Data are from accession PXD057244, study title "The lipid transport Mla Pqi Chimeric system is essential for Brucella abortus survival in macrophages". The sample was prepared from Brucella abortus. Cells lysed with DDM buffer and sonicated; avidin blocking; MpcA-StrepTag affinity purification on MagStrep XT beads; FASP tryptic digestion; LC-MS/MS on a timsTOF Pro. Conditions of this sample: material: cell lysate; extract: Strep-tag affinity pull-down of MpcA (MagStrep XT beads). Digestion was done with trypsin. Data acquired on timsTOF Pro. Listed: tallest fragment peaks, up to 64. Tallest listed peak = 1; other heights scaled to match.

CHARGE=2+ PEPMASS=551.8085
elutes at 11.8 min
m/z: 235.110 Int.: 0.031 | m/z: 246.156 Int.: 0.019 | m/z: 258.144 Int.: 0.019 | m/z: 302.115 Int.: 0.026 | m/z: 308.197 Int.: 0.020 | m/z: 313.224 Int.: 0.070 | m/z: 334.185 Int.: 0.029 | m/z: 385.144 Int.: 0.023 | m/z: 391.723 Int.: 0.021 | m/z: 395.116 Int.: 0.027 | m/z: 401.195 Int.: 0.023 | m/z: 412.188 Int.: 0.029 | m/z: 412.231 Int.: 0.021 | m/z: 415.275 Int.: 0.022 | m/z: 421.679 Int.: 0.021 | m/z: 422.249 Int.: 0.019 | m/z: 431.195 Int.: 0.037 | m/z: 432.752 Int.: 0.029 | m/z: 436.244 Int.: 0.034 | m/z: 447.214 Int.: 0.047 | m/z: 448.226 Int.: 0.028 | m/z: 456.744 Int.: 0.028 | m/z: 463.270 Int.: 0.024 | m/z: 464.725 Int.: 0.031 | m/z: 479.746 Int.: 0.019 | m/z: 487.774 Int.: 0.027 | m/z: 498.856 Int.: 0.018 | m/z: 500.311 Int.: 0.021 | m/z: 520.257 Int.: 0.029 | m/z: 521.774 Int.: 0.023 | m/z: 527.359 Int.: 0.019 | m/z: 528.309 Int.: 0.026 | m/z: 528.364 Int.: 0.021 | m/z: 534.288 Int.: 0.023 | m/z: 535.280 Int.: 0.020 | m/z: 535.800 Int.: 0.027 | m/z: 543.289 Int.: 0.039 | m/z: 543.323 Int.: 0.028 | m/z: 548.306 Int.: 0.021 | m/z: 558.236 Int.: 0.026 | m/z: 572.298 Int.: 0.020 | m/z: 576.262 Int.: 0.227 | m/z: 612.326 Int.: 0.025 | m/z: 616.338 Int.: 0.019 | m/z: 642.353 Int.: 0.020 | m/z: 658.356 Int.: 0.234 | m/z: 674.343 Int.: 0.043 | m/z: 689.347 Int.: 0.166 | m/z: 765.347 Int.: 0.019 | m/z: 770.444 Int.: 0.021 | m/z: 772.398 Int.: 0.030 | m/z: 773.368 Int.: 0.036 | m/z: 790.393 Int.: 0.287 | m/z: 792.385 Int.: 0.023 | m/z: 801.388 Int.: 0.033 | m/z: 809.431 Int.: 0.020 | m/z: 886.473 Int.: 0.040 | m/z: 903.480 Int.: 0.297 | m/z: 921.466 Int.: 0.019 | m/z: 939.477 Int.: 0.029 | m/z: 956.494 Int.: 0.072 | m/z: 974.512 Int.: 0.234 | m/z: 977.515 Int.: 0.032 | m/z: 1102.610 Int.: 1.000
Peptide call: KAITLENGEK (confident, 99%)
PTMs: none; Molecular formula: C47H83N13O17; Theoretical neutral mass: 1101.6030 Da; Precursor error: -0.5 ppm; Share of listed intensity explained: 65%; Cleavages seen: 8 of 9; Protein match: Urease accessory protein UreE (ureE, P0C144); Position in protein: 34-43
Fragment assignments:
m/z 447.214: y4
m/z 576.262: y5
m/z 689.347: y6
m/z 790.393: y7
m/z 903.480: y8
m/z 974.512: y9
m/z 313.224: b3
m/z 527.359: b5
m/z 770.444: b7
m/z 956.494: b9
m/z 258.144: y2-18
m/z 772.398: y7-18
m/z 773.368: y7-17
m/z 939.477: b9-17
m/z 543.289: precursor-17(2+)
m/z 1102.610: precursor